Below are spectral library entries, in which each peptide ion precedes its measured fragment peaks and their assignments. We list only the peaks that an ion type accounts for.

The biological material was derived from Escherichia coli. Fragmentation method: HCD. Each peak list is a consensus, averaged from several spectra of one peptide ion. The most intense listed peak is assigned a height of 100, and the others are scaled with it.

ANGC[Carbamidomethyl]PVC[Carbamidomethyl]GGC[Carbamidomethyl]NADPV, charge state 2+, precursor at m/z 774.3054
133.043 [4] "imm C(cam)"
185.092 [3] "internal DP-CO"
186.088 [4] "b2+"
197.129 [2] "y2-H2O+"
213.087 [3] "internal DP"
215.140 [100] "y2+"
243.109 [7] "b3+"
301.115 [1] "internal NAD"
312.156 [1] "y3-H2O+"
330.167 [6] "y3+"
375.145 [2] "a4+"
386.114 [2] "b4-NH3+"
403.140 [7] "b4+"
435.112 [2] "internal C[Carbamidomethyl]GGC[Carbamidomethyl]"
461.146 [2] "internal C[Carbamidomethyl]NAD"
471.203 [1] "internal PVC[Carbamidomethyl]GG"
571.267 [1] "a6+"
582.236 [3] "b6-NH3+"
599.261 [4] "b6+"
742.268 [2] "b7-NH3+"
759.293 [2] "b7+"
799.291 [1] "b8-NH3+"
816.314 [4] "b8+"
1033.370 [1] "b10+"
1316.453 [1] "b13-NH3+"
1333.476 [2] "b13+"
Confidence: very high, 99%